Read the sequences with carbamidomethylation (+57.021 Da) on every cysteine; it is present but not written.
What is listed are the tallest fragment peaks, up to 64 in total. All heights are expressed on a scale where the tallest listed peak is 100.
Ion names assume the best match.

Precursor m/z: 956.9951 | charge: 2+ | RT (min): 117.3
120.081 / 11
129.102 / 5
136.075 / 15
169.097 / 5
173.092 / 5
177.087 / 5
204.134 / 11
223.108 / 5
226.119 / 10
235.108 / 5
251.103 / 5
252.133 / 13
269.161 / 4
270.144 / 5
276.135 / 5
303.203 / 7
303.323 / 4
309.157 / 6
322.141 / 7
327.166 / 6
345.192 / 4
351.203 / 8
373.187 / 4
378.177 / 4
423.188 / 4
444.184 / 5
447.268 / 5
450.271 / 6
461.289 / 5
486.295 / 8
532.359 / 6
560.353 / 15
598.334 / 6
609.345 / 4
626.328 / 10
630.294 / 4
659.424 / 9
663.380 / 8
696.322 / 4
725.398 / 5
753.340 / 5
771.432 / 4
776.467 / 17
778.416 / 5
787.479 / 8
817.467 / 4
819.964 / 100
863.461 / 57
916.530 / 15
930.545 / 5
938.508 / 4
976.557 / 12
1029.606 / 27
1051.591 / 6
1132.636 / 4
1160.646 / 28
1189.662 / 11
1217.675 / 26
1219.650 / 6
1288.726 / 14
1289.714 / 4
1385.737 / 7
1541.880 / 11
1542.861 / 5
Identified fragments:
- y2 +AS, 177.087
- y7, 696.322
- y8 +G, 753.340
- b4, 447.268
- b5 +I, 560.353
- b6 +V, 659.424
- b7 +Q, 787.479
- b8 +E, 916.530
- b9 +L, 1029.606
- b10 +M, 1160.646
- b11 +G, 1217.675
- b11(2+), 609.345
- b13 +PA, 1385.737
- y3-H2O, 322.141
- b15-H2O(2+), 778.416
- a5, 532.359
- internal-GPA, 226.119
- internal-PAT-H2O, 252.133
- internal-PAT, 270.144
- internal-GPAT, 327.166
- internal-ATSY, 423.188
- internal-PIHI, 461.289
- Imm-Y, 136.075
Match: VPIHIVQELMGPATSYAS (confidence 99%)
PTMs: none; Calculated mass: 1911.9764 Da; Precursor mass error: -0.4 ppm; Share of listed intensity explained: 36%; Bond coverage: 10 of 17; Precursor neutral mass: 1911.976 Da; Cleavage: one end was not made by the enzyme; Order not shown by the fragments: V1-H4, P12-A13, T14-Y16, A17-S18

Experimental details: The digest was prepared with trypsin. Precursors were fragmented using HCD.